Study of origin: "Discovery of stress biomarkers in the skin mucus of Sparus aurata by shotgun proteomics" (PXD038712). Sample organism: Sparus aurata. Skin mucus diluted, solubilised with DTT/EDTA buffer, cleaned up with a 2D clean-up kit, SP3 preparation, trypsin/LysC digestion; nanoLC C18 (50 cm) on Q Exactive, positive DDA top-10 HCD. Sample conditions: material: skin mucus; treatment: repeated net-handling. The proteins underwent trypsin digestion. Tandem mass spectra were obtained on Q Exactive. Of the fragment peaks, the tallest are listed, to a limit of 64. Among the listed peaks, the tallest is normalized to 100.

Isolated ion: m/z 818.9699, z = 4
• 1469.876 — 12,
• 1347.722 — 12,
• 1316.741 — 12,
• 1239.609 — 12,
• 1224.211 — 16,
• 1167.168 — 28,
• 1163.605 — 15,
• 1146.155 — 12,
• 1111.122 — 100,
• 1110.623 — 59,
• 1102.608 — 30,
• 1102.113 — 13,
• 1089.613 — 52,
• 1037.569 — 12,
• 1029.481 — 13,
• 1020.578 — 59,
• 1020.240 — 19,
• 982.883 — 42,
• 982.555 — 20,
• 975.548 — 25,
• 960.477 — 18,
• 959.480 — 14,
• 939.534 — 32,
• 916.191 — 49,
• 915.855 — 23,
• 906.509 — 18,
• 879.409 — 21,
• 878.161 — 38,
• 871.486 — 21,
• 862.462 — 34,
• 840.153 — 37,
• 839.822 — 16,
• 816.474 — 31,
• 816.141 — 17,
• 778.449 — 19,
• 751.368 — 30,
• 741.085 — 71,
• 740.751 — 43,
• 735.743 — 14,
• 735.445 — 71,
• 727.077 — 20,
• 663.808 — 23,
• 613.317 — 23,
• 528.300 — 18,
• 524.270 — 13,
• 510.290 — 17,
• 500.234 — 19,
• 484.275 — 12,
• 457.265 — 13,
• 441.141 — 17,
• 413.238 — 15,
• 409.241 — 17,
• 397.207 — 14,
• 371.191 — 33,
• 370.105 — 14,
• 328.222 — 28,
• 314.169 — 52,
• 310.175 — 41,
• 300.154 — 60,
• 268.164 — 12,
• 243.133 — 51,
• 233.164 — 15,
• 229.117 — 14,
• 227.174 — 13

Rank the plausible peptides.
TLLEALDAILPPSRPTDKPLRLPLQDVYK [0.99]

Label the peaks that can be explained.
- 300.154: internal ALD
- 310.175: y2
- 314.169: internal LEA
- 328.222: b3
- 371.191: internal ALDA
- 409.241: y3
- 413.238: internal LDAI
- 457.265: b4
- 510.290: b5-H2O
- 524.270: y4
- 528.300: b5
- 735.445: y12 2+
- 740.751: y19 3+
- 741.085: y19 3+ M+1
- 778.449: y20 3+
- 816.141: y21 3+
- 816.474: y21 3+ M+1
- 839.822: y22 3+
- 840.153: y22 3+ M+1
- 862.462: y7
- 878.161: y23 3+
- 915.855: y24 3+
- 916.191: y24 3+ M+1
- 939.534: y25 3+
- 975.548: y8
- 982.555: y26 3+
- 982.883: y26 3+ M+1
- 1020.240: y27 3+
- 1020.578: y27 3+ M+1
- 1102.113: y19-NH3 2+
- 1102.608: y19-NH3 2+ M+1
- 1110.623: y19 2+
- 1111.122: y19 2+ M+1
- 1167.168: y20 2+
- 1316.741: y23 2+
- 1469.876: y12